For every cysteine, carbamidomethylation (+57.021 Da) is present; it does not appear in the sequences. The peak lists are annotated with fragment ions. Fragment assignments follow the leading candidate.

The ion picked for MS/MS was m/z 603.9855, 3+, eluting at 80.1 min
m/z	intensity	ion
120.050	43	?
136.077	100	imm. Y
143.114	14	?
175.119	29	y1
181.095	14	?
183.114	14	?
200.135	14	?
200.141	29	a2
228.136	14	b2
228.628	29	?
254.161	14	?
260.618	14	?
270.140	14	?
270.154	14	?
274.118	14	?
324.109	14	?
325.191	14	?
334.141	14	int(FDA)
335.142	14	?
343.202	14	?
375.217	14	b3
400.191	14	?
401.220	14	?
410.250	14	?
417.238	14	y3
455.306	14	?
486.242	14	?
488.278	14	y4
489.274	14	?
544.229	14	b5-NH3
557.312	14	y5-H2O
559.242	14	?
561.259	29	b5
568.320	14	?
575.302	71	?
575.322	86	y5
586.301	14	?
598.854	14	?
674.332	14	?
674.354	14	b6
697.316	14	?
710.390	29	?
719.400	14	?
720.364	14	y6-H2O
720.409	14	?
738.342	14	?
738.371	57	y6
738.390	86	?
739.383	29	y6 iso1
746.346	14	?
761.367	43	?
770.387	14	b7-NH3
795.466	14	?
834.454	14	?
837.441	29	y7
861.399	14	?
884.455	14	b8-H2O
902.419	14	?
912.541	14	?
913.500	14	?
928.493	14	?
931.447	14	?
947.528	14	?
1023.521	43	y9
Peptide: NLFDAILDAVYSALER
Estimated probability: 99%
Alternatives: none found
Mods: none
Elemental formula: C82H128N20O26
Calculated monoisotopic mass: 1808.9309 Da
Measured neutral mass: 1808.935 Da
Residues whose order the peaks leave open: N1-L2, D4-A5, D8-A9, L14-E15

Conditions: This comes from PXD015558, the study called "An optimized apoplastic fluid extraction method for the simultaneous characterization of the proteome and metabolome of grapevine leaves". Species: Vitis vinifera. Sample conditions: material: leaf apoplastic fluid; extract: apoplastic proteins, methanol/ammonium acetate precipitated, in-gel trypsin digest. The digest was prepared with trypsin. The data come from TripleTOF 6600.